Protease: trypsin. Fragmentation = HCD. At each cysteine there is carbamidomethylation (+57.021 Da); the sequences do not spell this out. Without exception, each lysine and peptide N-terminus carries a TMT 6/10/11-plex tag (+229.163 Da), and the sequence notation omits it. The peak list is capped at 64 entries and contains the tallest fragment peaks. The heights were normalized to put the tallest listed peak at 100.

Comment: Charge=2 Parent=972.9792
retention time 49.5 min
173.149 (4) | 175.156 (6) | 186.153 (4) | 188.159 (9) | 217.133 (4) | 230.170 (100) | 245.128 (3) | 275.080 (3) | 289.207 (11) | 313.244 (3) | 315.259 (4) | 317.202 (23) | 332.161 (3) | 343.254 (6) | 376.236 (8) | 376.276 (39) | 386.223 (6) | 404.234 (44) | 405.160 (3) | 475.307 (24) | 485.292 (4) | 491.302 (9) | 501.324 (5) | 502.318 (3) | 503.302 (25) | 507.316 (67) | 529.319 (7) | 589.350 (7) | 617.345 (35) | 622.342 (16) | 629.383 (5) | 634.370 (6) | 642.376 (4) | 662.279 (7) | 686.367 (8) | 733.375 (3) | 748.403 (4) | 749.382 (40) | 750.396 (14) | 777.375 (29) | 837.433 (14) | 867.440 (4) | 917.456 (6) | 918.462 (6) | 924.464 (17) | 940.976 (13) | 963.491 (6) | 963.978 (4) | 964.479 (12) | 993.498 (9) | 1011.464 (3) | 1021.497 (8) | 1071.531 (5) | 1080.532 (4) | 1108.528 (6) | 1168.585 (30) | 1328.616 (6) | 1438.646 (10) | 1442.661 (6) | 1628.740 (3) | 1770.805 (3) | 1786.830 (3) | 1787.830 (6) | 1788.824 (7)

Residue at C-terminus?
Lysine, symbol K.

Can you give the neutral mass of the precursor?
By the relation M = (m/z − 1.00728) × 2, M is 1943.944 Da.

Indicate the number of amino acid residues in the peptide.
Length: 13 residues.

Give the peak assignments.
| m/z | ion |
|---|---|
| 376.276 | y1 +K |
| 507.316 | y2 +M |
| 622.342 | y3 +D |
| 750.396 | y4 +Q |
| 837.433 | y5 +S |
| 924.464 | y6 +S |
| 1071.531 | y7 +F |
| 1168.585 | y8 +P |
| 1328.616 | y9 +C |
| 1442.661 | y10 +N |
| 317.202 | b1 +S |
| 404.234 | b2 +S |
| 503.302 | b3 +V |
| 617.345 | b4 +N |
| 777.375 | b5 +C |
| 1021.497 | b7 +PF |
| 1108.528 | b8 +S |
| 1438.646 | b11 +SQD |
| 733.375 | y4-17 |
| 386.223 | b2-18 |
| 485.292 | b3-18 |
| 289.207 | a1 |
| 376.236 | a2 |
| 475.307 | a3 |
| 589.350 | a4 |
| 749.382 | a5 |
| 993.498 | a7 |
| 1080.532 | a8 |
| 963.978 | precursor-18^2+ |
| 217.133 | int. PF-28 |
| 245.128 | int. PF |
| 275.080 | int. NC |
| 332.161 | int. PFS |
| 405.160 | int. CPF |
| 662.279 | int. PFSSQD |
| 230.170 | whole tag |

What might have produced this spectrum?
SSVNCPFSSQDMK
Confidence: 0.99
Close rivals: nothing close

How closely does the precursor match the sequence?
The calculated m/z is 972.9816, so the error is -2.5 ppm.

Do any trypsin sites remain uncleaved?
There are none.

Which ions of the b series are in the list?
b1, b2, b3, b4, b5, b7, b8 and b11.